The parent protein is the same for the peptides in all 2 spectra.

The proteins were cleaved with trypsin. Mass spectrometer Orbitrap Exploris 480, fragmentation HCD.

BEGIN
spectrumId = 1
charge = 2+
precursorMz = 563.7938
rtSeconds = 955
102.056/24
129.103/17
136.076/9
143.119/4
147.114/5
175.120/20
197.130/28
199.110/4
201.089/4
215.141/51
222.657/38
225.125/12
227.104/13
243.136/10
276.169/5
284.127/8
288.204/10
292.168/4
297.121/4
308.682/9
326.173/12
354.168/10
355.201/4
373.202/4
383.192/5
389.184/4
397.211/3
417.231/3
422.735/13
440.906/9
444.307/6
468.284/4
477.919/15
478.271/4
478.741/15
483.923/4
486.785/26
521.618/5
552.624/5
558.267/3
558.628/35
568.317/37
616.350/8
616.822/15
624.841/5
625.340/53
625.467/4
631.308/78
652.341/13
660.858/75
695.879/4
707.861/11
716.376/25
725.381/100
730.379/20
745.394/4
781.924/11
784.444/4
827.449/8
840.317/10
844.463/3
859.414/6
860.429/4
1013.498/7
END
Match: LGPEVPEETR (high, 99%)
Peak identities: 175.12 -> y1, 276.17 -> y2, 631.31 -> y5, 730.38 -> y6, 859.41 -> y7, 478.74 -> y8++, 1013.50 -> y9, 397.21 -> b4, 478.27 -> b5-H2O, 143.12 -> a2, 102.06 -> imm(E)

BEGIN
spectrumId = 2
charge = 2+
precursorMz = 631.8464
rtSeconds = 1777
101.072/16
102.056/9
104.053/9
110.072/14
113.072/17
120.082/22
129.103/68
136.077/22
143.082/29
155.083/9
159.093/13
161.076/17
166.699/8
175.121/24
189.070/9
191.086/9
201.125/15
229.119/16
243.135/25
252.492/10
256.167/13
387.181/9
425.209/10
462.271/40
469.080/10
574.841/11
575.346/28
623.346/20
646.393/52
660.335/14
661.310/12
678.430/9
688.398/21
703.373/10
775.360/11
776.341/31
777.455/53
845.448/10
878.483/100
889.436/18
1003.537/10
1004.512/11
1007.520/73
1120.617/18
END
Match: AALETMALSISR (high, 99%)
Peak identities: 175.12 -> y1, 462.27 -> y4, 646.39 -> y6, 878.48 -> y8, 1007.52 -> y9, 1120.62 -> y10, 143.08 -> b2, 256.17 -> b3, 201.13 -> LS internal, 243.14 -> LE internal, 102.06 -> imm(E), 104.05 -> imm(M)

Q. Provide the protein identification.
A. Glutamyl-tRNA reductase (hemA, A0A4P6HLU0, Solidesulfovibrio carbinolicus).

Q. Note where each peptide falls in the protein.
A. LGPEVPEETR (368-377), AALETMALSISR (378-389).

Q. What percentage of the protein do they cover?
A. Of the 453 residues in the protein, the peptides cover 22, or 5%.